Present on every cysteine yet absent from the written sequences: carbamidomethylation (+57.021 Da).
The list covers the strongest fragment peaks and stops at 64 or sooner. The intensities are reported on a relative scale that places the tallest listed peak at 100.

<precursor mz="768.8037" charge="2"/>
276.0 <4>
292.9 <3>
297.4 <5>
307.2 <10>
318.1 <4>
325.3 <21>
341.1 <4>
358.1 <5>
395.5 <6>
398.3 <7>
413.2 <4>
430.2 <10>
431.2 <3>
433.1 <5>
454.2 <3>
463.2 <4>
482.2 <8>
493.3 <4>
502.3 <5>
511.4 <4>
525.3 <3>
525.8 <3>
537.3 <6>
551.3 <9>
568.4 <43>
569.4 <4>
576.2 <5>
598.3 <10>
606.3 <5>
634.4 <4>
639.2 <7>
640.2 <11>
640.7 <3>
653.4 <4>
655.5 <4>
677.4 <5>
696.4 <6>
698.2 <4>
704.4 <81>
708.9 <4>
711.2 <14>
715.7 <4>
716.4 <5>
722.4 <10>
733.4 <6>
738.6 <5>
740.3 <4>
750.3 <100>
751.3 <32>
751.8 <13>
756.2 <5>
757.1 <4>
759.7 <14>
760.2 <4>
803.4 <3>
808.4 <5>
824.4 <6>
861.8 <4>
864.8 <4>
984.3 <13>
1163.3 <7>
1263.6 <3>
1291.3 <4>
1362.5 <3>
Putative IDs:
  DCYNCGQAGHQAR (confidence 0.99)
Modifications: only the fixed ones
Theoretical neutral mass: 1535.5994 Da
Cleavages seen: 9 of 12
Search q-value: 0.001
Source protein: CCHC-type domain-containing protein (AB1Y20_015513, A0AB34JXZ9)
Location: 219-231
Residues the ladder does not order: Y3-N4, G6-Q7, G9-H10
Fragment ions:
276.0 b2
551.3 y5-NH3
568.4 y5
569.4 y5 isotope
639.2 y6
711.2 y12++
750.3 y7-NH3
751.3 y7-NH3 isotope
759.7 p-H2O++
824.4 y8
984.3 y9
1163.3 b10
1291.3 b11
1362.5 b12

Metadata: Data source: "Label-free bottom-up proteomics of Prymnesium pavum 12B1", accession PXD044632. The sample derives from Prymnesium parvum. Sample details: strain: 12B1; material: lyophilized cell pellet; extract: tryptic peptides (urea/SDS lysate). Protease for the digest: trypsin. Instrument: Orbitrap Fusion (fragmentation by CID). Fragment masses are of low resolution, good to about 0.5 m/z.